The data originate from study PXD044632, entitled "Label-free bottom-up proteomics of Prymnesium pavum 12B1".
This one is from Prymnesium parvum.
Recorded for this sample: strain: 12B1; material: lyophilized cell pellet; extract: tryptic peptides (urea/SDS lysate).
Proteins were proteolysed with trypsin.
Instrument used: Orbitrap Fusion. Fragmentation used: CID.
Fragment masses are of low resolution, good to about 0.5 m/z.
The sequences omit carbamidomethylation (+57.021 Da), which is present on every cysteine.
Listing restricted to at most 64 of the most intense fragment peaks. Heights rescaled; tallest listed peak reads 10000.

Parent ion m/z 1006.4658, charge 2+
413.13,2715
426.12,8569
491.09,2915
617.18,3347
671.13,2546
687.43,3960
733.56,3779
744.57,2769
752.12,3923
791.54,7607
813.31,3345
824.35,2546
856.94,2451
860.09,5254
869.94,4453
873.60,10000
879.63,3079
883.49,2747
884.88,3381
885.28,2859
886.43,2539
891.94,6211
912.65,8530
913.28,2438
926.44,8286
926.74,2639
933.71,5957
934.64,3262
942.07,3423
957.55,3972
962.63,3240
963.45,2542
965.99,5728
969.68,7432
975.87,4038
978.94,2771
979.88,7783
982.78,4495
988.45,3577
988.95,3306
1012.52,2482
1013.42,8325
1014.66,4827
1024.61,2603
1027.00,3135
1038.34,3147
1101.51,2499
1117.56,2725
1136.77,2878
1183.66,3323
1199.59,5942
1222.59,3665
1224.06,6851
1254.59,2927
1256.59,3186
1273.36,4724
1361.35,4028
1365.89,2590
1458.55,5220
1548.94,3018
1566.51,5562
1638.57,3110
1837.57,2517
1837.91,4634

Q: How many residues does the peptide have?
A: A total of 21 residues.

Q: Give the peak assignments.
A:
| m/z | ion |
|---|---|
| 687.43 | y6 |
| 912.65 | y8 |
| 1013.42 | y9 |
| 1199.59 | y11 |
| 1256.59 | y12 |
| 1458.55 | y14 |
| 884.88 | y18^2+ |
| 813.31 | b10 |
| 1566.51 | b17 |
| 1837.91 | b20 |

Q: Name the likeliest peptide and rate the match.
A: GADPAAADSGGETPQQIAEAR
Confidence in the match: confident

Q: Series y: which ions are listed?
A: y6, y8, y9, y11, y12, y14 and y18.

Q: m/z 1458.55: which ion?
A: It is y14 at m/z 1458.55: the last 14 residues (DSGGETPQQIAEAR), charge 1+.